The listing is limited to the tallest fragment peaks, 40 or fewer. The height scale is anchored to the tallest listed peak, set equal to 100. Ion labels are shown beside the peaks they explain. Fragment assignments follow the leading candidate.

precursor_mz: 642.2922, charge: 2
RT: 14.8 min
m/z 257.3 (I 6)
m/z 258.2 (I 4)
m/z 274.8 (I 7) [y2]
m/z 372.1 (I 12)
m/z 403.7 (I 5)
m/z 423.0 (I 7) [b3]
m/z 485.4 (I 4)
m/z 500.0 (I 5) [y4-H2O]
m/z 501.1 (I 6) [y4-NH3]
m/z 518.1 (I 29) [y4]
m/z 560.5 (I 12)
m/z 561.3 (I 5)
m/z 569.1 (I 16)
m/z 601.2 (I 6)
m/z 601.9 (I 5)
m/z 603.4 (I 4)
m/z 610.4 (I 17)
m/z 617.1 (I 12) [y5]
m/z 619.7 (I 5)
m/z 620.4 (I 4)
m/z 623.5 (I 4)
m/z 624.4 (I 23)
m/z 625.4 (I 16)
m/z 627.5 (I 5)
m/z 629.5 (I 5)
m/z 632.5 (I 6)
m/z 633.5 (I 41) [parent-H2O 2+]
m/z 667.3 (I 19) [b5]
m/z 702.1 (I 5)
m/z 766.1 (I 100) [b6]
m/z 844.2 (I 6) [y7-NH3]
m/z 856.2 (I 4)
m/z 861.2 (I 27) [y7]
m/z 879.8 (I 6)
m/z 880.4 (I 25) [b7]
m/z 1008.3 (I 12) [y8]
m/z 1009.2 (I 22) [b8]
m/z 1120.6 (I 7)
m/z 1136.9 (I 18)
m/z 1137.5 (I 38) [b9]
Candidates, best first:
  KM(ox)M(ox)PFVNEQQ (0.99)
Calculated mass: 1282.5686 Da | Precursor error: +1.0 ppm | Cleavages seen: 7 of 9 | Protein's organism: Trichococcus patagoniensis | Neutral mass: 1282.570 Da | Residues whose order the peaks leave open: K1-M2, P4-F5

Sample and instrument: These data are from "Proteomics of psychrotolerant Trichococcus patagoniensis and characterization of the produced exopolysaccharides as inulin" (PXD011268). Organism of origin: Trichococcus patagoniensis. Sample conditions: strain: DSM 18806T; material: cells; treatment: growth at 30 °C; extract: French press lysate, in-gel tryptic digest; fraction: gel slice b. The peptides come from proteins digested with trypsin. Instrument used: LTQ Orbitrap. Fragmentation used: CID. Expect fragment mass errors of up to 0.5 m/z.